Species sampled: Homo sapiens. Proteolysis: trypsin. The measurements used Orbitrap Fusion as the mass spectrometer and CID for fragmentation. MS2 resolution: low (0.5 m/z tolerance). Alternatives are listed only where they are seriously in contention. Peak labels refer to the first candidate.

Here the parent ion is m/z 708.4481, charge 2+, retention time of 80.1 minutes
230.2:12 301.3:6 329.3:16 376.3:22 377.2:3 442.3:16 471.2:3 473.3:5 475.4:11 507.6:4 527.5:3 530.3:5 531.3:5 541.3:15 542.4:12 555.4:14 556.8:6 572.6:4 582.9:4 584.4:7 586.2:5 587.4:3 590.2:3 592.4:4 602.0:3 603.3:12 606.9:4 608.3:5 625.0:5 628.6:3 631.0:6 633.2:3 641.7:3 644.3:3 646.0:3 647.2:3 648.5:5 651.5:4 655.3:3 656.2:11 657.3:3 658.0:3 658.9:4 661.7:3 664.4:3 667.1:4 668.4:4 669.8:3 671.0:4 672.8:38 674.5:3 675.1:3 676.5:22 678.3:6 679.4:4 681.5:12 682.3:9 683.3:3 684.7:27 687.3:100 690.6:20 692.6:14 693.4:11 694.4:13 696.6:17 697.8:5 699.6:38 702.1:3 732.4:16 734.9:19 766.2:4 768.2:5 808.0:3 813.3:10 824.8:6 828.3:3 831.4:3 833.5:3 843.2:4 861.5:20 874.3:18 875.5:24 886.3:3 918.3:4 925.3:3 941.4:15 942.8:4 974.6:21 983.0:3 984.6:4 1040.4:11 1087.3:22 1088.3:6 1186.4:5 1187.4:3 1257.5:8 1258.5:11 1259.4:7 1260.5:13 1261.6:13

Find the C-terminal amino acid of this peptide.
K, lysine.

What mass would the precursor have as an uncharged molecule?
1414.882 Da, where the mass equals 2 times (m/z − 1.00728).

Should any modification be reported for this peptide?
Yes, the peptide has a TMT 6/10/11-plex tag on the N-terminus and a TMT 6/10/11-plex tag on K8.

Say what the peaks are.
y1	376.3
y2	475.4
y3	603.3
y4	732.4
y5	861.5
y6	974.6
b1	329.3
b2	442.3
b3	555.4
b6	941.4
a1	301.3
precursor-H2O²⁺	699.6
y1 isotope	377.2

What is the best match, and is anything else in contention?
[TMT6plex]-VLLEEQVK[TMT6plex], confident